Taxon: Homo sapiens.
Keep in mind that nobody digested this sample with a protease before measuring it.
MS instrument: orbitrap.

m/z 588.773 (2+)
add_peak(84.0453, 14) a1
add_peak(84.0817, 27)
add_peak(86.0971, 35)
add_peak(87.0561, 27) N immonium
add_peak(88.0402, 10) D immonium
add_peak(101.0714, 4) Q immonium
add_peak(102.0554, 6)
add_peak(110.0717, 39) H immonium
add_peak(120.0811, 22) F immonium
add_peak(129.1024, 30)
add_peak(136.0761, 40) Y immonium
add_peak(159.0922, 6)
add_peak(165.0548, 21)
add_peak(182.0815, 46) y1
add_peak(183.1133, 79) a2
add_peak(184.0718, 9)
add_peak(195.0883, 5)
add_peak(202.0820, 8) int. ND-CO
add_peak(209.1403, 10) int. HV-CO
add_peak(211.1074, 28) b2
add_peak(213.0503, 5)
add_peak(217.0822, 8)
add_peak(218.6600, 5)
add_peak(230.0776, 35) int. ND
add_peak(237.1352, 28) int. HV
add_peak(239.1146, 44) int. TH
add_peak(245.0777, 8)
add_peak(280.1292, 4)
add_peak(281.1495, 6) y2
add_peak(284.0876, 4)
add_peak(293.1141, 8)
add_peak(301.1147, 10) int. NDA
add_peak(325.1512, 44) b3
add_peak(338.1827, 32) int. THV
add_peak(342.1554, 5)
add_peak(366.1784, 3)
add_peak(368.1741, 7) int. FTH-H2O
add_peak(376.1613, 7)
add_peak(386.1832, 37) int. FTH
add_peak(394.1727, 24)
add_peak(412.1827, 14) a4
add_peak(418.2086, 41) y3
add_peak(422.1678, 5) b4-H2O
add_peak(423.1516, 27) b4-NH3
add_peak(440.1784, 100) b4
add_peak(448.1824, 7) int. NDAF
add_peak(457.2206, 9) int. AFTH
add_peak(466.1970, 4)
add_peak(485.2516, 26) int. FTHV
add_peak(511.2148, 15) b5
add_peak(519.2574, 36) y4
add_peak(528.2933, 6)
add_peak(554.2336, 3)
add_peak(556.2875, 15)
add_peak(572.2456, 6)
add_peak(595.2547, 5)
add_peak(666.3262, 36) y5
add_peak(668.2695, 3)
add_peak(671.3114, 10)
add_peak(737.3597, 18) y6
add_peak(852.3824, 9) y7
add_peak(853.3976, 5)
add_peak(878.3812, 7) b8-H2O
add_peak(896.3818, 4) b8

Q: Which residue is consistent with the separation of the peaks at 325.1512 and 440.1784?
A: The gap equals 115.0272 and corresponds to aspartate (D), which has a residue mass of 115.0269.

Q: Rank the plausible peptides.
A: [Gln->pyro-Glu]-QVNDAFTHVY, probability 0.99

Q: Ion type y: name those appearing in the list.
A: y1, y2, y3, y4, y5, y6 and y7.

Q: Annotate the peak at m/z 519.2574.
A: The peak at m/z 519.2574 belongs to y4, i.e. the last 4 residues (THVY), charge 1+.

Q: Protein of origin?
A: WD repeat-containing protein 48 (WDR48, Q8TAF3), residues 259 to 268.

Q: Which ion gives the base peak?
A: m/z 440.1784 represents b4, namely the first 4 residues (QVND), charge 1+.